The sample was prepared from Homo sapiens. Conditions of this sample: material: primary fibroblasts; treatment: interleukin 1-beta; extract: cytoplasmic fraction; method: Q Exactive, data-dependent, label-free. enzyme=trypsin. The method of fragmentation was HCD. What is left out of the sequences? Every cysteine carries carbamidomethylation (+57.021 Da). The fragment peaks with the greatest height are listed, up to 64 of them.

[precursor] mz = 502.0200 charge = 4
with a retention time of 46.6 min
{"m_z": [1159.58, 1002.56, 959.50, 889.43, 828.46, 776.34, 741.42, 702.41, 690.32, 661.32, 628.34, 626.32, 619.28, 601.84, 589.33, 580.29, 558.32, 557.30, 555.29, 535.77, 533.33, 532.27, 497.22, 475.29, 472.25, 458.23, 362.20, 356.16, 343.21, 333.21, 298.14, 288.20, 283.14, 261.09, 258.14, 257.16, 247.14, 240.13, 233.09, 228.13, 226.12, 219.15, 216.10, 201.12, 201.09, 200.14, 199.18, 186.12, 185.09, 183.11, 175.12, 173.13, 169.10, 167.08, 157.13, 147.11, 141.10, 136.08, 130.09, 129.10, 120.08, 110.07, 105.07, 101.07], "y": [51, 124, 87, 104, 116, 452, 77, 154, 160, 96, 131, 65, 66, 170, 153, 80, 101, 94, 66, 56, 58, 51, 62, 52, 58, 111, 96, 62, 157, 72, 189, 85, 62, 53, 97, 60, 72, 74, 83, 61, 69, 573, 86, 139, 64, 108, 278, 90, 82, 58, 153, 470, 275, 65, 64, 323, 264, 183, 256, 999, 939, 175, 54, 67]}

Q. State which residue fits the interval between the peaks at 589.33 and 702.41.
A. Delta = 113.08; match: leucine or isoleucine (L/I) (residue mass 113.08).

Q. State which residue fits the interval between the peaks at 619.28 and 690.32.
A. The interval measures 71.04 and matches alanine (A), residue mass 71.04.

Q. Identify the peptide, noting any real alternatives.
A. AKSQGM(ox)ALSLGDKINLSQK
Match probability: 0.90
Other candidates: none found

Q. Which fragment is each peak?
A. 101.07 is Imm-Q, 129.10 is y1-H2O, 130.09 is y1-NH3, 147.11 is y1, 183.11 is b2-NH3, 200.14 is b2, 257.16 is y2-H2O, 258.14 is y2-NH3, 362.20 is y3, 472.25 is b5, 475.29 is y4, 555.29 is b6-CH4SO, 589.33 is y5, 601.84 is y11 2+, 619.28 is b6, 626.32 is b7-CH4SO, 690.32 is b7, 702.41 is y6, 1002.56 is y9

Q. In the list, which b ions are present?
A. b2, b5, b6 and b7.

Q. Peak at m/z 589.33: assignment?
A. Peak m/z 589.33 -> y5: the last 5 residues (NLSQK), charge 1+.

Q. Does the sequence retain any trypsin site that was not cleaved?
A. 2; cleavage was missed after K2 and K13.